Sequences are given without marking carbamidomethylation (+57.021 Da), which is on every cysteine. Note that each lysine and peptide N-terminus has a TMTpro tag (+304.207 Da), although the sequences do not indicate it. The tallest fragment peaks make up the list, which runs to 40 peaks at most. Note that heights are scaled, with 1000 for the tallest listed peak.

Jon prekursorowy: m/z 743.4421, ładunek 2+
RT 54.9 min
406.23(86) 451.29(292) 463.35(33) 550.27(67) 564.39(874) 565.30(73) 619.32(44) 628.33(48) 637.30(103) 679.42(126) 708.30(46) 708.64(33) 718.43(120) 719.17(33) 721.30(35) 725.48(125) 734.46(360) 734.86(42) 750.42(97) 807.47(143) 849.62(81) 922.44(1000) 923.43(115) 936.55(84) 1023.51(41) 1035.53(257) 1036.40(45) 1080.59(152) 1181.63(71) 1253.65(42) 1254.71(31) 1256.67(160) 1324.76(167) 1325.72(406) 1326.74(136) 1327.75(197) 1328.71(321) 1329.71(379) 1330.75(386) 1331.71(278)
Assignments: 451.29 y1; 564.39 y2; 679.42 y3; 750.42 y4; 849.62 y5; 936.55 y6; 1023.51 y7; 1080.59 y8; 406.23 b1; 463.35 b2; 550.27 b3; 637.30 b4; 807.47 b6; 922.44 b7; 1035.53 b8; 619.32 b4-18; 718.43 b5-18; 708.30 a5; 734.46 p-18(2+); 565.30 y2 M+1; 923.43 b7 M+1; 1036.40 b8 M+1
Top hit: TGSSVADIK (99%)
Mods: only the fixed ones | Formula: C52[13C]14H114N12[15N]4O21 | Calculated monoisotopic mass: 1484.8696 Da | Matched intensity: 59% | Bond coverage: 8 of 8 | Source protein: Malate dehydrogenase (mdh, A0A291QDZ5) | Protein positions: 172-180 | Observed mass: 1484.870 Da | Stretches of unproven order: none

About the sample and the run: This one is from Streptomyces formicae. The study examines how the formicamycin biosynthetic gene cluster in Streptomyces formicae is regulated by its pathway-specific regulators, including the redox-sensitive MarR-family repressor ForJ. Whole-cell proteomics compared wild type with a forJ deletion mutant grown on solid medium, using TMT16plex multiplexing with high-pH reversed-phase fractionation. Recorded for this sample: material: whole-cell biomass; medium: SFM agar; time: 5 days growth. Digestion enzyme: trypsin. Measured on Orbitrap Eclipse (CID). Fragments were measured at unit resolution, so match them within 0.5 m/z.